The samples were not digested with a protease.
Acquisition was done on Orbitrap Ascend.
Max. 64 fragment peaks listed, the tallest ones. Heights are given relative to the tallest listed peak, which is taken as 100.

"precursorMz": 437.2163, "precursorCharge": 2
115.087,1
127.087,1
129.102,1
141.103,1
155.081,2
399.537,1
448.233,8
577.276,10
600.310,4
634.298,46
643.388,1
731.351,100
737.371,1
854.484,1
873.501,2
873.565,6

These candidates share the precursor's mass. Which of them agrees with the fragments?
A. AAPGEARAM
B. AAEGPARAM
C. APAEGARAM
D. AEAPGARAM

A (AAPGEARAM). Matched b and y ions by option: 4 for A, 2 for B, 2 for C and 1 for D.

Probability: 0.99
Interpreted peaks: 115.087 is a2; 127.087 is PG-CO internal; 155.081 is PG internal; 448.233 is y4; 577.276 is y5; 634.298 is y6; 731.351 is y7